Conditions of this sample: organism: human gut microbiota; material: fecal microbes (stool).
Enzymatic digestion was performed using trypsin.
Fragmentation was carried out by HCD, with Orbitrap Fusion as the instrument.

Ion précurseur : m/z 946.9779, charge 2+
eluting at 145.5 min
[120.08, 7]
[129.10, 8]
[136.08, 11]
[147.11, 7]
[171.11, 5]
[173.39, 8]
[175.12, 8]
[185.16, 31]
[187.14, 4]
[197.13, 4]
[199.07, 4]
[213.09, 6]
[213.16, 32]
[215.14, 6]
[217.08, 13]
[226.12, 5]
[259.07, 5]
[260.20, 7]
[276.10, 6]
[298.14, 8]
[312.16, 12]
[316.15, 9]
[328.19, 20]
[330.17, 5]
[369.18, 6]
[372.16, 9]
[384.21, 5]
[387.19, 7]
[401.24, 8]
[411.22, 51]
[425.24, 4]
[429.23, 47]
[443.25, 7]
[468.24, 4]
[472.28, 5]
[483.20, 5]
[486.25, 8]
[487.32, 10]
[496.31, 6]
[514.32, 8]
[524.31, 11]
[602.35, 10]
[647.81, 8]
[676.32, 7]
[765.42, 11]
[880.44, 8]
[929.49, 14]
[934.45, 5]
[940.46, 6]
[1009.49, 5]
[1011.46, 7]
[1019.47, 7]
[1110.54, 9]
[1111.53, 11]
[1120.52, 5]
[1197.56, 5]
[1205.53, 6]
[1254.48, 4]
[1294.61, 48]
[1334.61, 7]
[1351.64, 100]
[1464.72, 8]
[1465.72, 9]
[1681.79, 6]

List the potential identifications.
  IVDTIGPSTEDYDNLLK, probability 0.99

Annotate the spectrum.
147.11 is y(1) | 260.20 is y(2) | 487.32 is y(4) | 602.35 is y(5) | 765.42 is y(6) | 880.44 is y(7) | 1009.49 is y(8) | 1110.54 is y(9) | 1197.56 is y(10) | 1294.61 is y(11) | 647.81 is y(11)²⁺ | 1351.64 is y(12) | 676.32 is y(12)²⁺ | 1464.72 is y(13) | 213.16 is b(2) | 328.19 is b(3) | 429.23 is b(4) | 129.10 is y(1)-H2O | 1334.61 is y(12)-NH3 | 411.22 is b(4)-H2O | 524.31 is b(5)-H2O | 185.16 is a(2) | 401.24 is a(4) | 171.11 is IG internal | 187.14 is TI-CO internal | 197.13 is TI-H2O internal | 199.07 is DT-H2O internal | 215.14 is TI internal | 217.08 is DT internal | 298.14 is VDT-H2O internal | 312.16 is DTI-H2O internal | 316.15 is VDT internal | 330.17 is DTI internal | 387.19 is DTIG internal | 136.08 is imm Y | 1465.72 is y(13)+i

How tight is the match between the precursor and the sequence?
Using the theoretical m/z of 946.9780, one obtains an error of -0.1 ppm.